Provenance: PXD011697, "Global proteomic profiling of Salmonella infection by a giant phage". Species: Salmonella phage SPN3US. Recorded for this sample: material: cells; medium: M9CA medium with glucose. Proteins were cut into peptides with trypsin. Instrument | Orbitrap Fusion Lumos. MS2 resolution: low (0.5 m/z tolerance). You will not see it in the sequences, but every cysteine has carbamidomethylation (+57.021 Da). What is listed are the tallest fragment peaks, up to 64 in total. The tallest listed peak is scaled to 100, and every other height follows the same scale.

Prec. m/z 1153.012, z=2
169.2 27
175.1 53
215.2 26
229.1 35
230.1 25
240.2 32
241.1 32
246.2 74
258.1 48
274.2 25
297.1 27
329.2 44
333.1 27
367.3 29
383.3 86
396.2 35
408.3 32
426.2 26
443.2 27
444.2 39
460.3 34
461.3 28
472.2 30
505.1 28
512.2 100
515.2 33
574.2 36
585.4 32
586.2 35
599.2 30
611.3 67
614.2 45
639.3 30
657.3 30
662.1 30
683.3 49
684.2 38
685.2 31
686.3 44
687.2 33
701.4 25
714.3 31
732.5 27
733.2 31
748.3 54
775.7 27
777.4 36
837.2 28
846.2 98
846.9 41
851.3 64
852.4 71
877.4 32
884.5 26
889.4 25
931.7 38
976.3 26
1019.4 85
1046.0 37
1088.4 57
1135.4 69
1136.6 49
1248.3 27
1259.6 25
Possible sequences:
* VDLDGNPCGELEEQ[Deamidated]HVEHAR | confident
Mods: deamidation on Q14 | Formula: C94H145N29O37S | Calculated mass: 2304.0077 Da | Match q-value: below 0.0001
Fragment annotation:
| m/z | ion |
|---|---|
| 175.1 | y1 |
| 246.2 | y2 |
| 383.3 | y3 |
| 512.2 | y4 |
| 611.3 | y5 |
| 748.3 | y6 |
| 877.4 | y7 |
| 1135.4 | y9 |
| 1046.0 | y18²⁺ |
| 215.2 | b2 |
| 443.2 | b4 |
| 614.2 | b6 |
| 426.2 | b4-NH3 |
| 472.2 | a5 |
| 586.2 | a6 |
| 683.3 | a7 |
| 1136.6 | y9+i |